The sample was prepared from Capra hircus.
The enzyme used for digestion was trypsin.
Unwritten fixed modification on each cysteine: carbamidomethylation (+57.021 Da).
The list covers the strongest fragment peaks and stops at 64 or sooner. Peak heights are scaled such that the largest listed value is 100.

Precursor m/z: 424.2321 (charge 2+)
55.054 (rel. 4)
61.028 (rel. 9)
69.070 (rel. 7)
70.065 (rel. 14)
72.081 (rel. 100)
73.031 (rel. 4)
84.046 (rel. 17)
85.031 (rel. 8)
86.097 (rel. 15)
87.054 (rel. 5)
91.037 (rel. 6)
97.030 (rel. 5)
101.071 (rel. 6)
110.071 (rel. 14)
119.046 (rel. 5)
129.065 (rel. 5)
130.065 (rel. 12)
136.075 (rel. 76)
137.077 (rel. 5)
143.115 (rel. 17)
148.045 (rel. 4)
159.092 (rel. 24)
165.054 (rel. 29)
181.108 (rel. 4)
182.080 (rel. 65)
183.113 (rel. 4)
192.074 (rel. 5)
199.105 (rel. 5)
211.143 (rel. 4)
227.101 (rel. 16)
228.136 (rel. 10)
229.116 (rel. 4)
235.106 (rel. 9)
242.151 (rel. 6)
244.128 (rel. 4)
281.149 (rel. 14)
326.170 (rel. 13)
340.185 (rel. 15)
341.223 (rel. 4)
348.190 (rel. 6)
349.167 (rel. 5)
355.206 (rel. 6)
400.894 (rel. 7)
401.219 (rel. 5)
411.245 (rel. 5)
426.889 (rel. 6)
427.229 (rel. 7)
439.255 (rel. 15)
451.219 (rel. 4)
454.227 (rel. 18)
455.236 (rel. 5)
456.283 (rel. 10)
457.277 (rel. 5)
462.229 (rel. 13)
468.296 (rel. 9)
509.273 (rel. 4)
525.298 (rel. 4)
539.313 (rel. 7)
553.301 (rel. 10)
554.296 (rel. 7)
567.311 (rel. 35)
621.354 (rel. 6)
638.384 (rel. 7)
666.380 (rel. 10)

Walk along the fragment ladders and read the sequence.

Given a precursor m/z of 424.2321 and a charge of 2+, the neutral mass equals 846.450 Da.

Series: b; read from: N-terminus; start: a proton (1.007):
b2 211.143: +210.136 = a gap consistent with L/I + P
b3 340.185: +129.042 = E
b4 439.255: +99.070 = V
b5 567.311: +128.056 = Q
b6 666.380: +99.069 = V
Final b -> MH+ less water: 163.07 = Y

From these steps alone: [210.136]EVQVY.

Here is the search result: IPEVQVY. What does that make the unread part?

210.136 = IP (calculated 210.137)
Its calculated mass is 846.449 Da, and the precursor gives 846.450.

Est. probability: 0.90
Fragment ions:
y1	182.080
y2	281.149
b2	211.143
b3	340.185
b4	439.255
b5	567.311
b6	666.380
a5	539.313
a6	638.384
internal PE-CO	199.105
internal PE	227.101
internal VQ	228.136
internal EV	229.116
internal PEV	326.170
internal PEVQ	454.227
immonium P	70.065
immonium V	72.081
immonium L/I	86.097
immonium Q	101.071
immonium Y	136.075
immonium Y iso1	137.077